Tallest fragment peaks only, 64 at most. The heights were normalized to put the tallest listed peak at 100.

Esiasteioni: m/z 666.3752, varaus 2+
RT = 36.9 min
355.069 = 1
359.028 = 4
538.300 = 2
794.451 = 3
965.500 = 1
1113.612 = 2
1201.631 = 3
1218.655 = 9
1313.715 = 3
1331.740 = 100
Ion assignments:
538.30 → y4+
965.50 → y8+
1218.66 → y10+
794.45 → b7+
1113.61 → b9+
1201.63 → y10-NH3+
1331.74 → precursor+
Potential peptides:
  LPRLQGEYRSL (90%)
Modifications: none
Chemical formula: C59H98N18O17
Cleavages seen: 4 of 10
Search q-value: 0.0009
Source protein: Tudor domain-containing protein 7 (TDRD7, Q8NHU6)
Residues: 24-34
Species: Homo sapiens

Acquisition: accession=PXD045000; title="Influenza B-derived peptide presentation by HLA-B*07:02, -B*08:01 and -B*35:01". The sample was prepared from Homo sapiens. Sample details: strain: C1R.B*07:02; material: B-lymphoblastoid cells; genotype: transfected with HLA-B*07:02; treatment: uninfected; extract: HLA class I peptides immunopurified with W6/32 antibody; fraction: pool 8. Undigested sample; no protease applied. Which instrument? Q Exactive.